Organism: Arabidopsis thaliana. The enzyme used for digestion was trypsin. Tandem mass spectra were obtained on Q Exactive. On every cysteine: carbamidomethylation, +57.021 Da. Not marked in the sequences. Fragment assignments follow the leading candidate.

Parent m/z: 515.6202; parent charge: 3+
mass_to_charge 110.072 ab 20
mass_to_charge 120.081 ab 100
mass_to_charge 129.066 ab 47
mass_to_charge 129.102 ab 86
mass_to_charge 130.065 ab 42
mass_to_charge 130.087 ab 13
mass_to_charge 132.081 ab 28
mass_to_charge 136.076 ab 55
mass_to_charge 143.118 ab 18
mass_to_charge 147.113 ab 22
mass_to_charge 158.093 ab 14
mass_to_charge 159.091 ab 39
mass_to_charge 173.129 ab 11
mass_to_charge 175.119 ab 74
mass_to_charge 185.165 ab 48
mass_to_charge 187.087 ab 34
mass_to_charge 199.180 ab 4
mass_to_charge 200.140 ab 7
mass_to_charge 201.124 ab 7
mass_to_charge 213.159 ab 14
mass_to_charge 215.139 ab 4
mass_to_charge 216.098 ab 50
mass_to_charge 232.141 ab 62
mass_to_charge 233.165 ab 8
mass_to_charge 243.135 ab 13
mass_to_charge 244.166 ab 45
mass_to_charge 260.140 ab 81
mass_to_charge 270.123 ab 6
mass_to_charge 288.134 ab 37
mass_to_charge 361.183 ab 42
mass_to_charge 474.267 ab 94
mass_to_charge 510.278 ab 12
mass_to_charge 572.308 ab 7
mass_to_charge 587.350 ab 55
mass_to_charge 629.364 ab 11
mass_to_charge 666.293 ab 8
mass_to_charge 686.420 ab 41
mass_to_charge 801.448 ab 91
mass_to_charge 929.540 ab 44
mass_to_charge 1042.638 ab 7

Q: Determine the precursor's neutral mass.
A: Computed: 1543.839 Da. Method: (m/z − 1.00728) × 3.

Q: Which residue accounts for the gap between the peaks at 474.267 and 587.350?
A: The gap comes to 113.083. The residue that fits is leucine or isoleucine (L/I), residue mass 113.084.

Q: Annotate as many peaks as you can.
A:
175.119 → y1
232.141 → y2
361.183 → y3
474.267 → y4
587.350 → y5
686.420 → y6
801.448 → y7
929.540 → y8
629.364 → y11²⁺
288.134 → b2
158.093 → y1-NH3
270.123 → b2-H2O
260.140 → a2
185.165 → internal VI-CO
213.159 → internal VI
215.139 → internal LE-CO
216.098 → internal TN
243.135 → internal LE
159.091 → W immonium

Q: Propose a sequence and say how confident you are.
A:
1. TWTNLKDVILEGR (secure)

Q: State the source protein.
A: Uncharacterized protein (C24_LOCUS6682, A0A5S9WV70), residues 156 to 168 (other genes whose proteins hold it: 3).

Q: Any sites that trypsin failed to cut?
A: The chain stayed uncut after K6, which makes 1.